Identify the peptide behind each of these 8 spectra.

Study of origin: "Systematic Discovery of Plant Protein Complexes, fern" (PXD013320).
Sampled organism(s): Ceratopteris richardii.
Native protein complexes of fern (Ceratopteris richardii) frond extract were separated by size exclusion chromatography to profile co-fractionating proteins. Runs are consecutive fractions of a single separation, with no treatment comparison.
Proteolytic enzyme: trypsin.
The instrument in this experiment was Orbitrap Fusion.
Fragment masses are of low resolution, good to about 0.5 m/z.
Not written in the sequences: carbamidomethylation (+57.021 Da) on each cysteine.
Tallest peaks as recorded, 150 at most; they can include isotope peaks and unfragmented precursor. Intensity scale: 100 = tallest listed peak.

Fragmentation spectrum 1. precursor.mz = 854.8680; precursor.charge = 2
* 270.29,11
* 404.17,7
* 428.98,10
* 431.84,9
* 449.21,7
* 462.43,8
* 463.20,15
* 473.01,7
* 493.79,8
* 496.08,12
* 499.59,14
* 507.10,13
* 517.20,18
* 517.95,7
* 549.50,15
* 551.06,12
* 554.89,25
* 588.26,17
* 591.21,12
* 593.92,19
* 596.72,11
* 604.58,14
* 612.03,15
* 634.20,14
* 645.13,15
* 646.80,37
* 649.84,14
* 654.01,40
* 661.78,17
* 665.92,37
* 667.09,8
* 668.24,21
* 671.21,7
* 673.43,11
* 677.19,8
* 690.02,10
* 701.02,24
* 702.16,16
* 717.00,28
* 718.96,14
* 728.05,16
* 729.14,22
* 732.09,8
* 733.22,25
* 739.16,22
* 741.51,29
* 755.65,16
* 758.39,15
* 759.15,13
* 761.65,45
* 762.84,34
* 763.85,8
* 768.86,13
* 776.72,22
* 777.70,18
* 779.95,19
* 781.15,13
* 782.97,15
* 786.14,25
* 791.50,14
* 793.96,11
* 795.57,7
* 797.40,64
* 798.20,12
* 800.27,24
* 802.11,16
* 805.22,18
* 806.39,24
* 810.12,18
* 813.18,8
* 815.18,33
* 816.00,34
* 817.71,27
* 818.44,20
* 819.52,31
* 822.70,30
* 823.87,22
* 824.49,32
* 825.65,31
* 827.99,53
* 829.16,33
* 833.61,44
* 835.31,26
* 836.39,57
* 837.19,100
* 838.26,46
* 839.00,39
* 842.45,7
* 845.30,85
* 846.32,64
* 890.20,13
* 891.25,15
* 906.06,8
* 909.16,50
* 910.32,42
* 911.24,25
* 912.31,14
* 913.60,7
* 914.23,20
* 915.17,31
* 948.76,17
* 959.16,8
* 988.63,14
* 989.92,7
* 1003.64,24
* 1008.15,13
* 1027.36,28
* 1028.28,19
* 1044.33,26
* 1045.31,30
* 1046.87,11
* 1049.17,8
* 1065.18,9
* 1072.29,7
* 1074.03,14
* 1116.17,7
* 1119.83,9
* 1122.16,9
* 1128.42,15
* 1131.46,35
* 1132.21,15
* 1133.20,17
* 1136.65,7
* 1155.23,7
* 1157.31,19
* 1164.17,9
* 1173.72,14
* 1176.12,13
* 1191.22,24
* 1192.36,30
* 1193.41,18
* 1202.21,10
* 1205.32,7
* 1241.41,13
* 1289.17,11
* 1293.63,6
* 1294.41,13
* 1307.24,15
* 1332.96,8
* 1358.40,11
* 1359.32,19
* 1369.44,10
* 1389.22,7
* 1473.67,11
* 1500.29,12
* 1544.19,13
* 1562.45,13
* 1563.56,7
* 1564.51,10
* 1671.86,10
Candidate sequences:
1. DATDDFEDVGHSTTAK (99%)
Mass error: -0.6 ppm; Explained intensity: 12%; Taxon: Ceratopteris richardii; Order taken from the database: T3-D4, D5-F6, V9-H11, S12-A15
Peak labels: 449.21 (y9-H2O(2+)), 507.10 (y5), 654.01 (y12(2+)), 761.65 (y14(2+)), 797.40 (y15(2+)), 800.27 (y8), 891.25 (b8-H2O), 909.16 (b8), 915.17 (y9), 1044.33 (y10), 1473.67 (b14-H2O), 1562.45 (b15), 1563.56 (b15 iso1)

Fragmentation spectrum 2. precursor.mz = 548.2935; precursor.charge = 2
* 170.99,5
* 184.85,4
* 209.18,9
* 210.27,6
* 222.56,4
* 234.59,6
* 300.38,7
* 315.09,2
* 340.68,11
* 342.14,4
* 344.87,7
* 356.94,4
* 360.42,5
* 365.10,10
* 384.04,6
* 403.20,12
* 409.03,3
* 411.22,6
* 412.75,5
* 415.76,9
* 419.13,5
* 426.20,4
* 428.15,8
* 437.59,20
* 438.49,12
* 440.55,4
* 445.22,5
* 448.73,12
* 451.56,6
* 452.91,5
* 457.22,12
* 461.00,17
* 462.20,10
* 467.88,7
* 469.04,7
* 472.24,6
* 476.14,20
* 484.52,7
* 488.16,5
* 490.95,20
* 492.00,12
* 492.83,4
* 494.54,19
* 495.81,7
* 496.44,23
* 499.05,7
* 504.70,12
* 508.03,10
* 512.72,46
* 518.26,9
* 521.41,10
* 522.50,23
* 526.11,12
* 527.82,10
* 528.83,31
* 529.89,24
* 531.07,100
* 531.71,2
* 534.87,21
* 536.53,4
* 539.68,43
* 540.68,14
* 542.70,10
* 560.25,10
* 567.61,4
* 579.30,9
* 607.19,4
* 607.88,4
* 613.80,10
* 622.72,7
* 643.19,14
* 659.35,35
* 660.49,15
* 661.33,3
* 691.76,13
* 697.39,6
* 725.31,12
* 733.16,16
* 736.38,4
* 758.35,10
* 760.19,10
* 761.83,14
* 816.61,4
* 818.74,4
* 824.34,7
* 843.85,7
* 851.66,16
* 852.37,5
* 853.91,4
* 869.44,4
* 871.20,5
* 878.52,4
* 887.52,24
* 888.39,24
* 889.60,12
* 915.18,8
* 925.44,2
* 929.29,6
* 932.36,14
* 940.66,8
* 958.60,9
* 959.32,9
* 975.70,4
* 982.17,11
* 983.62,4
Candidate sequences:
1. HAEVVAENVK (99%)
Mass error: +0.4 ppm; Explained intensity: 16%; Taxon: Ceratopteris richardii; Order taken from the database: A6-E7, N8-K10
Peak labels: 209.18 (b2), 419.13 (b4-H2O), 472.24 (y4-NH3), 518.26 (b5-H2O), 539.68 (precursor-H2O(2+)), 560.25 (y5), 659.35 (y6), 660.49 (y6 iso1), 736.38 (b7), 758.35 (y7), 869.44 (y8-H2O), 887.52 (y8), 958.60 (y9)

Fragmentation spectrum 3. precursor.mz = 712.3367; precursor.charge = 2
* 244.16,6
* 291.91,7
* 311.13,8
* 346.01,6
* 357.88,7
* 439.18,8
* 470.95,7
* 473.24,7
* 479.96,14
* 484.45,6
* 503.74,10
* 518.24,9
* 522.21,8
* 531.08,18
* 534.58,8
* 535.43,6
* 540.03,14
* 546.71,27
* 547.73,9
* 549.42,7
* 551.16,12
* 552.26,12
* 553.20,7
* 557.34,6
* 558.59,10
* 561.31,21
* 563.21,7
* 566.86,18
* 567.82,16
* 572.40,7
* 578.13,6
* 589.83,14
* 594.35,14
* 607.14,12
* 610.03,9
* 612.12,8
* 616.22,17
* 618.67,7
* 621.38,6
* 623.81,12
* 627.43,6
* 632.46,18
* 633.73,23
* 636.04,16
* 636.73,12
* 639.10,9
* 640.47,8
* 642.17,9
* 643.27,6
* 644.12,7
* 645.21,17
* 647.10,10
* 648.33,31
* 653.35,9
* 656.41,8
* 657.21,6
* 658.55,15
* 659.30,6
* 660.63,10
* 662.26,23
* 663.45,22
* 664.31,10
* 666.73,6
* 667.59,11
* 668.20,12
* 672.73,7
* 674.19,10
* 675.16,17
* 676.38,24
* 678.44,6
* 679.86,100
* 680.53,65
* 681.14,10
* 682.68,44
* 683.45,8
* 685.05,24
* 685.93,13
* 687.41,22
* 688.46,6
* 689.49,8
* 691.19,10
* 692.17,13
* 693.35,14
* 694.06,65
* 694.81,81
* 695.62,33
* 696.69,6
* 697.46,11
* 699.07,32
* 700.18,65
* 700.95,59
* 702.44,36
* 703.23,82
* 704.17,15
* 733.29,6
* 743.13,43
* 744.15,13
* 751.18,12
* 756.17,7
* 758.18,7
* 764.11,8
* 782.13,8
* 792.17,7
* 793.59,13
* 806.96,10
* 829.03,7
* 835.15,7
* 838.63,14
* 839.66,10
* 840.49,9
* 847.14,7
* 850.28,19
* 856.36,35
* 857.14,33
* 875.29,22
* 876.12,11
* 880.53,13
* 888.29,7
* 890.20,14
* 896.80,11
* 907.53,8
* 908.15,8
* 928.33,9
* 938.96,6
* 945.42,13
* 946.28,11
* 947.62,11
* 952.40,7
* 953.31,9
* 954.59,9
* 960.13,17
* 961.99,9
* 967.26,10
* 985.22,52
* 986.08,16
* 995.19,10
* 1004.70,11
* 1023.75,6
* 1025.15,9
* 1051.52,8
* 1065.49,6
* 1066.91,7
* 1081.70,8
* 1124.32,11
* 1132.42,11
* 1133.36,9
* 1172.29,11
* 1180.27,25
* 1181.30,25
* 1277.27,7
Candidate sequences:
1. GAYFELTNM(ox)HPK (99%)
Mass error: -0.9 ppm; Explained intensity: 17%; Taxon: Ceratopteris richardii; Order taken from the database: G1-A2, N8-H10, P11-K12
Peak labels: 244.16 (y2), 291.91 (b3), 439.18 (b4), 540.03 (a5), 642.17 (y5), 648.33 (y10(2+)), 681.14 (b6), 703.23 (precursor-H2O(2+)), 743.13 (y6), 744.15 (y6 iso1), 764.11 (b7-H2O), 782.13 (b7), 856.36 (y7), 985.22 (y8), 986.08 (y8 iso1), 1132.42 (y9), 1133.36 (y9 iso1), 1180.27 (b10)

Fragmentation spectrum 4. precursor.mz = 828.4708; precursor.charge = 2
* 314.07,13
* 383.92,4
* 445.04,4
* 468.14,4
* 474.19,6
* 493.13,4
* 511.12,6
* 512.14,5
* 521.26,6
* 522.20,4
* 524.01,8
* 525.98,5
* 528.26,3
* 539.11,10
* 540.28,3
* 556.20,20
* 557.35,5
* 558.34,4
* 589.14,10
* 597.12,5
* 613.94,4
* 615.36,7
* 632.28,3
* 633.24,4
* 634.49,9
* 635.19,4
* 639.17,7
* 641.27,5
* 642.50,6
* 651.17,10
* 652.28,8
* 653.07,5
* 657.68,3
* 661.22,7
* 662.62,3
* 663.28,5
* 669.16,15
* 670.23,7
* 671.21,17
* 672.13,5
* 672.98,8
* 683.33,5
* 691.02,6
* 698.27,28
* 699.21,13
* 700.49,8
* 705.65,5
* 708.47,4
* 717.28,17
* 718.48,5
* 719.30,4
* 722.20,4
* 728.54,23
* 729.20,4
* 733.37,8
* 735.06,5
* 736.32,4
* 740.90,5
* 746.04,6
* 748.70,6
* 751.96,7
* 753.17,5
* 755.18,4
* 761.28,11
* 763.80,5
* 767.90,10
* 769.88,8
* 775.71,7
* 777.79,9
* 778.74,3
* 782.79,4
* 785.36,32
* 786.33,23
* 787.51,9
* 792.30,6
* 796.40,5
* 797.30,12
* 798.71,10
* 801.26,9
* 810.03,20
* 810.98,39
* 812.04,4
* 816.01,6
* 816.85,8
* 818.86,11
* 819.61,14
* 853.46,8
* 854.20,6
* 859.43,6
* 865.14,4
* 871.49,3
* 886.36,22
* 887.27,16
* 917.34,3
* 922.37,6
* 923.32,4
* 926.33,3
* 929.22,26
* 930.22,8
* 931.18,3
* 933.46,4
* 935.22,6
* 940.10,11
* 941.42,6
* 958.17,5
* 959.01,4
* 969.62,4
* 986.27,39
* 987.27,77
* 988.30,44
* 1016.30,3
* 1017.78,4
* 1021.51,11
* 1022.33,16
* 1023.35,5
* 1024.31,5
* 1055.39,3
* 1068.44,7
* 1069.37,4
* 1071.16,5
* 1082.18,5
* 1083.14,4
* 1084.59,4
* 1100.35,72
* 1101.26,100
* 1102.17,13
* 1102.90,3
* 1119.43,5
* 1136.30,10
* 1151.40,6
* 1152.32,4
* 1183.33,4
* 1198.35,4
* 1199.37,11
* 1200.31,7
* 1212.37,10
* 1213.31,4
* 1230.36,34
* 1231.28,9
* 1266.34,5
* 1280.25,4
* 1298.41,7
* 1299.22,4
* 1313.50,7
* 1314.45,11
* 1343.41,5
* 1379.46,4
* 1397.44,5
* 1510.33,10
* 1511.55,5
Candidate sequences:
1. IGATNVITTSPELALR (90%)
Mass error: +1.0 ppm; Explained intensity: 28%; Taxon: Ceratopteris richardii; Order taken from the database: I1-V6, E12-R16
Peak labels: 528.26 (a6), 539.11 (b6-NH3), 540.28 (b6-NH3 iso1), 556.20 (b6), 557.35 (b6 iso1), 641.27 (a7), 651.17 (b7-H2O), 669.16 (b7), 670.23 (b7 iso1), 698.27 (y6), 699.21 (y6 iso1), 785.36 (y7), 819.61 (precursor-H2O(2+)), 886.36 (y8), 887.27 (y8 iso1), 941.42 (b10-NH3), 987.27 (y9), 988.30 (y9 iso1), 1055.39 (b11), 1100.35 (y10)

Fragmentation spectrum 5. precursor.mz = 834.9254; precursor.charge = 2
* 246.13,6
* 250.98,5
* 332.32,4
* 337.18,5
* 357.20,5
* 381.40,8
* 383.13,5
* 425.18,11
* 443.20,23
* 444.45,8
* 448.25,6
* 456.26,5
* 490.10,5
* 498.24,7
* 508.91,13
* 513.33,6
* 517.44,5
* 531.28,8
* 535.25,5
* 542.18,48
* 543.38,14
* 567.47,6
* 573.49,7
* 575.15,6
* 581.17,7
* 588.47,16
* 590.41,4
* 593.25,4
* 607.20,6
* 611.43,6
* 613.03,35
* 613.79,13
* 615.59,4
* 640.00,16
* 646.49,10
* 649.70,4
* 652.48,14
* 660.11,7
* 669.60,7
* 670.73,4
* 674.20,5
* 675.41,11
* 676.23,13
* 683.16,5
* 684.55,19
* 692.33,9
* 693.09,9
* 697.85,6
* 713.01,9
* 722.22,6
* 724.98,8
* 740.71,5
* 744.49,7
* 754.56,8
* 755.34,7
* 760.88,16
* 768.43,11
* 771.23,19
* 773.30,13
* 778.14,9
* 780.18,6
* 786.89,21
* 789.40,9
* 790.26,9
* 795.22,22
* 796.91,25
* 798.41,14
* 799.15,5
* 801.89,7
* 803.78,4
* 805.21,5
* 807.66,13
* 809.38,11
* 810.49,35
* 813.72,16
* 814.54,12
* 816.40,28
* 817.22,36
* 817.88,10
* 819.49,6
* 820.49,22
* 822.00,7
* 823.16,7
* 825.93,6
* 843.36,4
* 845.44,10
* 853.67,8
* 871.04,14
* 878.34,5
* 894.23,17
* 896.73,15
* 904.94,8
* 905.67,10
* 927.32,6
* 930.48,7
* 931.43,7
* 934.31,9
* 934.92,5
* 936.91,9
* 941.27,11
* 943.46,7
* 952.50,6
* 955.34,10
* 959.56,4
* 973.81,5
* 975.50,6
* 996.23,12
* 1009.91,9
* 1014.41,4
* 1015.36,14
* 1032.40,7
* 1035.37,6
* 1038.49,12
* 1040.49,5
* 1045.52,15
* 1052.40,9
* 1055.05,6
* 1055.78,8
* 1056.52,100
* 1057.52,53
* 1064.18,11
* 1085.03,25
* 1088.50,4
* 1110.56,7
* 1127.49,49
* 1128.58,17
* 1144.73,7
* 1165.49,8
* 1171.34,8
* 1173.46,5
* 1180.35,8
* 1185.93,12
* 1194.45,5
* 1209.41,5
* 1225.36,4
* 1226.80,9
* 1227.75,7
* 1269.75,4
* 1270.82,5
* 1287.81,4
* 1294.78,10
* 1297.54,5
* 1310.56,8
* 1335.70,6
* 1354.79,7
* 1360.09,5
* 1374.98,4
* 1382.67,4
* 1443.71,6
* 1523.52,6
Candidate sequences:
1. (ac)-AEAEVAPLATGQNEVK (99%)
Mass error: -0.2 ppm; Explained intensity: 27%; Taxon: Ceratopteris richardii; Order taken from the database: A1-E4, L8-A9, Q12-E14, V15-K16
Peak labels: 246.13 (y2), 357.20 (y3-H2O), 425.18 (b4-H2O), 443.20 (b4), 542.18 (b5), 543.38 (b5 iso1), 613.03 (b6), 674.20 (y6), 692.33 (b7-H2O), 894.23 (b9), 959.56 (y9), 1038.49 (y10-H2O), 1052.40 (b11), 1056.52 (y10), 1057.52 (y10 iso1), 1110.56 (y11-NH3), 1127.49 (y11), 1128.58 (y11 iso1), 1226.80 (y12), 1227.75 (y12 iso1)

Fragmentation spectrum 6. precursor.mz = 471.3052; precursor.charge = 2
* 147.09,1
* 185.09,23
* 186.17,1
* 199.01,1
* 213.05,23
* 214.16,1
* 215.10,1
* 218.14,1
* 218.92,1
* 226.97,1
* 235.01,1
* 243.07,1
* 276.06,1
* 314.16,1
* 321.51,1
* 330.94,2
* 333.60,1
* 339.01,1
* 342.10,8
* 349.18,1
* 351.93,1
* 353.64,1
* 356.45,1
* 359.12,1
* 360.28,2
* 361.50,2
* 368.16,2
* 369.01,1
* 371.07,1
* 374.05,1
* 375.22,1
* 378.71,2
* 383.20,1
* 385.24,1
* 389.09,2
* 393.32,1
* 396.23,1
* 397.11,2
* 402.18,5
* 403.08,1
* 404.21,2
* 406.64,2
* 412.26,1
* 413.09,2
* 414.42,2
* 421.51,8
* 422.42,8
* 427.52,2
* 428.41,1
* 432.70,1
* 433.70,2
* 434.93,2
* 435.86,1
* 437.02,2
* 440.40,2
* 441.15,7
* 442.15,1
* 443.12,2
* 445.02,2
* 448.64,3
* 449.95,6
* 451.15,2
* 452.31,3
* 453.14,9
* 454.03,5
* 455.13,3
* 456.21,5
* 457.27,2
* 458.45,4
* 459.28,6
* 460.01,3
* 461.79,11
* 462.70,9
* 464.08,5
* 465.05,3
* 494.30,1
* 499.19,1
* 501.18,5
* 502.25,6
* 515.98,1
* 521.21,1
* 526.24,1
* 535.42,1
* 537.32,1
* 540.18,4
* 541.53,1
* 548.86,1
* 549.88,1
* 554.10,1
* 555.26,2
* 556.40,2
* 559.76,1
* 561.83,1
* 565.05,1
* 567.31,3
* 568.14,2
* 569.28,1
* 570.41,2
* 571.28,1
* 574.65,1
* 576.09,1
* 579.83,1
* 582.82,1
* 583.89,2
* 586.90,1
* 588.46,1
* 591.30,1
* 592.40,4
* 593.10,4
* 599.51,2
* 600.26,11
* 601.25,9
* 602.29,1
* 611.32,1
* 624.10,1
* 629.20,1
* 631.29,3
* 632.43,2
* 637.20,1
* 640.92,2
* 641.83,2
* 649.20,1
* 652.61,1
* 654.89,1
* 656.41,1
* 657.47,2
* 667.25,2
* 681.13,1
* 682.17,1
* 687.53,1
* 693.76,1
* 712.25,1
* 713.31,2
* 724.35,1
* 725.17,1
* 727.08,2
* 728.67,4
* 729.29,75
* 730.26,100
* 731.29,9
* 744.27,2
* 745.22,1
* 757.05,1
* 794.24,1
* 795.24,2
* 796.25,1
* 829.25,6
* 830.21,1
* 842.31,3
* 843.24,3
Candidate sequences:
1. VIEVVALAK (99%)
Mass error: +0.1 ppm; Explained intensity: 31%; Taxon: Ceratopteris richardii; Order taken from the database: A6-K9
Peak labels: 185.09 (a2), 213.05 (b2), 342.10 (b3), 402.18 (y4), 403.08 (y4 iso1), 421.51 (y8(2+)), 441.15 (b4), 442.15 (b4 iso1), 501.18 (y5), 540.18 (b5), 600.26 (y6), 729.29 (y7)

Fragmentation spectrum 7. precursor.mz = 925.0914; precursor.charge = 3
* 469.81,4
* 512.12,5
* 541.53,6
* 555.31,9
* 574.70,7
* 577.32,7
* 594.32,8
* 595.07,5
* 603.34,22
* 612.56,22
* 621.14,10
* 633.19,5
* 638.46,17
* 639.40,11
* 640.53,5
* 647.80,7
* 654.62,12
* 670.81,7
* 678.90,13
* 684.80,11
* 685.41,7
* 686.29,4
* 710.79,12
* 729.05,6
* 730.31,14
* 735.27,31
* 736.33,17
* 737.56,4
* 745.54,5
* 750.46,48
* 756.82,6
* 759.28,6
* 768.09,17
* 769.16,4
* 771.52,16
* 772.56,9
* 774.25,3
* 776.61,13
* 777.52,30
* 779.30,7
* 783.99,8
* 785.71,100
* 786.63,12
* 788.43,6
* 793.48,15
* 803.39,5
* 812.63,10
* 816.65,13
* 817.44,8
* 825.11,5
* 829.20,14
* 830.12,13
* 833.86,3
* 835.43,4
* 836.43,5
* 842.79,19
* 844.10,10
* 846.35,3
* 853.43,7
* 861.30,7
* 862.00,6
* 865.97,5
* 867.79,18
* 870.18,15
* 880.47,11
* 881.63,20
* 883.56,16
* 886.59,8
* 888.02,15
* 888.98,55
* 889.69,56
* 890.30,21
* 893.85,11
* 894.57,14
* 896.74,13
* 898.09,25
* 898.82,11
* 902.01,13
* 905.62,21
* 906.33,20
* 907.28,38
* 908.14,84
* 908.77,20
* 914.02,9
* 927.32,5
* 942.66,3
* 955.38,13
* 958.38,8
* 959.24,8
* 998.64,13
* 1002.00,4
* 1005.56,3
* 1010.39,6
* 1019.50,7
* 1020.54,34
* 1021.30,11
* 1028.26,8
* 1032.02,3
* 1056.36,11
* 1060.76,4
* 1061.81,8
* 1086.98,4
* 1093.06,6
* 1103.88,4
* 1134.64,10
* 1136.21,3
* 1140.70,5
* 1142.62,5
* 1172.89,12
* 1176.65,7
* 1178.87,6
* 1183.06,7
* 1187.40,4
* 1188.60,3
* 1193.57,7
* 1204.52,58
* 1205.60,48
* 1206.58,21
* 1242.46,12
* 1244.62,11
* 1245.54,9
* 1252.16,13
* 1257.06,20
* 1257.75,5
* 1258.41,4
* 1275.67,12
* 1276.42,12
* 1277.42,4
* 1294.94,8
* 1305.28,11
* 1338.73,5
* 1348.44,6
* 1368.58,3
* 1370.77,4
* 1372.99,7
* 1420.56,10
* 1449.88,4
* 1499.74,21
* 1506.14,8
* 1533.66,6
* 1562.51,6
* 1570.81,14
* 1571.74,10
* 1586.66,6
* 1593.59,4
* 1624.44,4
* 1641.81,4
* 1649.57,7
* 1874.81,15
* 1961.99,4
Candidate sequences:
1. DRPTAITTEQQEQAPENEPM(ox)TQDK (99%)
Mass error: +0.6 ppm; Explained intensity: 22%; Taxon: Ceratopteris richardii; Order taken from the database: D1-E12, P19-Q22, D23-K24
Peak labels: 638.46 (y5 or y11(2+)), 735.27 (y6), 736.33 (y6 iso1), 776.61 (b14-H2O(2+)), 785.71 (b14(2+)), 833.86 (b15(2+)), 846.35 (y7-H2O), 889.69 (b16-H2O(2+)), 898.82 (b16(2+)), 955.38 (b17(2+)), 1204.52 (y10), 1205.60 (y10 iso1), 1257.06 (b22(2+)), 1275.67 (y11), 1305.28 (b23-H2O(2+)), 1370.77 (b12)

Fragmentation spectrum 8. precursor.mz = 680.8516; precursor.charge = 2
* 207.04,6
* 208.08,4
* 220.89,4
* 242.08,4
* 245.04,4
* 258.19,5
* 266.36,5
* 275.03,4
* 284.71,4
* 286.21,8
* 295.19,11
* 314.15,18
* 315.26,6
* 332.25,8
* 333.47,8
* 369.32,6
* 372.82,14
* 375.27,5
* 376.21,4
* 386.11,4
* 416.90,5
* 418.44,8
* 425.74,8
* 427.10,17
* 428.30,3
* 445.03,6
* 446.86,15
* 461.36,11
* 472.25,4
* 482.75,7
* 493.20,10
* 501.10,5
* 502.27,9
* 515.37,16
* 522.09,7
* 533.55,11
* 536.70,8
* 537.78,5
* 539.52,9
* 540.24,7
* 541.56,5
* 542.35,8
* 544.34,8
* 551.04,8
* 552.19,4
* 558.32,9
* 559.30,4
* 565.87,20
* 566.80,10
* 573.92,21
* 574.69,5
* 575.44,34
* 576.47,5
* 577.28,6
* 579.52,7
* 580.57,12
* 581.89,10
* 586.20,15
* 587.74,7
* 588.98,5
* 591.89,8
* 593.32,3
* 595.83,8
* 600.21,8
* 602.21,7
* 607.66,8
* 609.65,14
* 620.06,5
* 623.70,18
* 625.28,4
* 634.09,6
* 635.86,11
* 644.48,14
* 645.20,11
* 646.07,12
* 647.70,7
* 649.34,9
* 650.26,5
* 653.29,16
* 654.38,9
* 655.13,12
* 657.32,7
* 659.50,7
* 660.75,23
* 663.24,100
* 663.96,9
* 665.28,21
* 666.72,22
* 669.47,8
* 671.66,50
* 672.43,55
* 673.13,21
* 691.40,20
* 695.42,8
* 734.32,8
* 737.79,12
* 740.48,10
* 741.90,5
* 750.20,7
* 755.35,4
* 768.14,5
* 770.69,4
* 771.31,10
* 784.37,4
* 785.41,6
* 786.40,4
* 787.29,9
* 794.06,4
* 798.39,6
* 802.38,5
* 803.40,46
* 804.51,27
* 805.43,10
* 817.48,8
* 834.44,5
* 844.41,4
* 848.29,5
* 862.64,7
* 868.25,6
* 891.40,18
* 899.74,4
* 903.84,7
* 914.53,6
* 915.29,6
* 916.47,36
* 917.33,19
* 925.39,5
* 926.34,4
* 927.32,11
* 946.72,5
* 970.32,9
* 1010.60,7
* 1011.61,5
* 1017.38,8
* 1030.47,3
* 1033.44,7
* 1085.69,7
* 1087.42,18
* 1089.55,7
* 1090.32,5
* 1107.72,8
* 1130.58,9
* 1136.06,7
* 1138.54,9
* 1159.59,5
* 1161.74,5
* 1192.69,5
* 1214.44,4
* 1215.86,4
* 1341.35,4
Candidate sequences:
1. DDTIILDGAGDKK (99%)
Mass error: +0.3 ppm; Explained intensity: 24%; Order taken from the database: L6-D7, G8-A9, G10-D11
Peak labels: 258.19 (y2-NH3), 275.03 (y2), 314.15 (b3-H2O), 332.25 (b3), 427.10 (b4-H2O), 445.03 (b4), 515.37 (y10(2+)), 540.24 (b5-H2O), 558.32 (b5), 559.30 (b5 iso1), 565.87 (y11(2+)), 575.44 (y6), 576.47 (y6 iso1), 653.29 (b6-H2O), 671.66 (precursor-H2O(2+)), 785.41 (y8-H2O), 803.40 (y8), 804.51 (y8 iso1), 914.53 (b9), 916.47 (y9), 917.33 (y9 iso1), 1130.58 (y11), 1214.44 (b12)